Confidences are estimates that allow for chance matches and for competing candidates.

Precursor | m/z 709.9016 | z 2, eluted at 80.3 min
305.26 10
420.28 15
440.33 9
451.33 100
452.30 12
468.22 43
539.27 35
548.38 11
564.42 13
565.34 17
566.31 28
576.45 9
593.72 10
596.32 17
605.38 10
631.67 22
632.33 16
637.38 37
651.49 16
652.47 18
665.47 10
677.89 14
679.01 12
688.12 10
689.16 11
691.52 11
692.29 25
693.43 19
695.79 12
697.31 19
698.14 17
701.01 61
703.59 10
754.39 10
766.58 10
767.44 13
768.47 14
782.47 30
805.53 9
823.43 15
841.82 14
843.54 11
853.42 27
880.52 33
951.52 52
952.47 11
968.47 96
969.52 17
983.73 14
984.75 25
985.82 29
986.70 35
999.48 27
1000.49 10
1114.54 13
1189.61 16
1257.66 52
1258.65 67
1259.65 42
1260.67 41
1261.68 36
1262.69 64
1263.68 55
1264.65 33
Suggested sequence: [TMTpro]-YAGWADK[TMTpro]
Confidence in the match: very strong
Mods: a TMTpro tag on the N-terminus and a TMTpro tag on K7; Formula: C54[13C]14H101N11[15N]4O17; Calculated mass: 1417.7851 Da; Precursor mass error: +2.5 ppm; Share of listed intensity explained: 40%; Bonds covered: 6 of 6; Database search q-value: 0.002
Assignments: 440.33 -> a1+, 451.33 -> y1+, 452.30 -> y1+ isotope, 468.22 -> b1+, 539.27 -> b2+, 566.31 -> y2+, 596.32 -> b3+, 637.38 -> y3+, 701.01 -> parent-H2O++, 754.39 -> a4+, 782.47 -> b4+, 823.43 -> y4+, 853.42 -> b5+, 880.52 -> y5+, 951.52 -> y6+, 952.47 -> y6+ isotope, 968.47 -> b6+, 969.52 -> b6+ isotope

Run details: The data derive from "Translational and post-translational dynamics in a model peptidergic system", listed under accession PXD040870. Species sampled: Rattus norvegicus. Tissue lysed, trypsin digested, TMTpro 16-plex labelled and pooled; high pH reversed-phase fractionation (20 fractions) or TiO2/FeNTA phosphopeptide enrichment; nano-LC Orbitrap Fusion Lumos, SPS-MS3. Conditions of this sample: strain: Sprague Dawley; material: supraoptic nucleus (neuronal cell bodies); group: treatments mixed within TMT plex: control and 48 h water deprivation; fraction: 12. Enzyme used for proteolysis: trypsin. Peptides were fragmented with CID and the spectra were recorded on Orbitrap Fusion Lumos. MS2 resolution: low (0.5 m/z tolerance).